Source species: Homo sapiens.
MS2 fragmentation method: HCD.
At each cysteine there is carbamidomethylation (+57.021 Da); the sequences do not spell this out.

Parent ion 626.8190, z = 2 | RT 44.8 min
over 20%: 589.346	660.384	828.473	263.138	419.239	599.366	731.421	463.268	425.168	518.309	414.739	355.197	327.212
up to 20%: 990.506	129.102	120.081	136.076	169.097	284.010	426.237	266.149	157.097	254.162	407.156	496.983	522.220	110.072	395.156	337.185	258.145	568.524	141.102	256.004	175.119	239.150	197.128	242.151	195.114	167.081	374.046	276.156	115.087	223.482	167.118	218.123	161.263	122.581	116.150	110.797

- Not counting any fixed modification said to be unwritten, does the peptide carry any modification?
  Yes. Reportable: cyclisation to pyroglutamate on the N-terminus.

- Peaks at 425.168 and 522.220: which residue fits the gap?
  The spacing of 97.052 matches proline (P), whose residue mass is 97.053.

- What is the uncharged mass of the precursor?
  1251.623 Da; that is (m/z − 1.00728) times 2.

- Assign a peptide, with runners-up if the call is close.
  [Gln->pyro-Glu]-QESPPAAAVRPF
Posterior probability: 0.99

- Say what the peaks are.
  [(120.081, "F immonium"), (141.102, "internal PA-CO"), (167.118, "internal PP-CO"), (169.097, "internal PA"), (195.114, "internal PP"), (242.151, "internal AAV"), (254.162, "internal RP"), (263.138, "y2"), (266.149, "internal PPA"), (327.212, "internal AVR"), (337.185, "internal PPAA"), (407.156, "b4-H2O"), (414.739, "y8++"), (419.239, "y3"), (425.168, "b4"), (463.268, "y9++"), (518.309, "y4"), (522.220, "b5"), (589.346, "y5"), (660.384, "y6"), (731.421, "y7"), (828.473, "y8"), (990.506, "b10")]

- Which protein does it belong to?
  Apoptosis-stimulating of p53 protein 2 (TP53BP2, Q13625), residues 574 to 585.

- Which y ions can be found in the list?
  y2, y3, y4, y5, y6, y7, y8 and y9.